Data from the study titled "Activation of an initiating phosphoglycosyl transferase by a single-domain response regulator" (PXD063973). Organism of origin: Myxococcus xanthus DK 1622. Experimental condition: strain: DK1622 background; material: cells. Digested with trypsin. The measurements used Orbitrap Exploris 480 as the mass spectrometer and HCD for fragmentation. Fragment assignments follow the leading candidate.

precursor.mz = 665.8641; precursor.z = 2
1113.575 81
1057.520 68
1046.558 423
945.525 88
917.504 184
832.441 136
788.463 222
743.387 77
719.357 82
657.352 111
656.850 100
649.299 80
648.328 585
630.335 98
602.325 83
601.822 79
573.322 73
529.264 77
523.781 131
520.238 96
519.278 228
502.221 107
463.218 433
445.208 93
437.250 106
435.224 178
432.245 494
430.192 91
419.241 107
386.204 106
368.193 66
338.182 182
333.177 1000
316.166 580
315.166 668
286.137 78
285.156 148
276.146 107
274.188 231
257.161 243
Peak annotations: 333.177 is y3 | 719.357 is y6 | 832.441 is y7 | 945.525 is y8 | 573.322 is y10^2 | 285.156 is b3 | 386.204 is b4 | 1113.575 is b10 | 315.166 is y3-H2O | 368.193 is b4-H2O | 257.161 is a3 | 656.850 is precursor-H2O^2 | 657.352 is precursor-NH3^2
Putative peptide: ANVTLLEKEN[Deamidated]AK
Confidence: 95%
PTMs: deamidation on N10
Calculated monoisotopic mass: 1329.7140 Da
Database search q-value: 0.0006
Protein match: PspA/IM30 family protein (MXAN_5703, Q1D0I2)
Location: 50-61
Species: Myxococcus xanthus
Precursor neutral mass: 1329.714 Da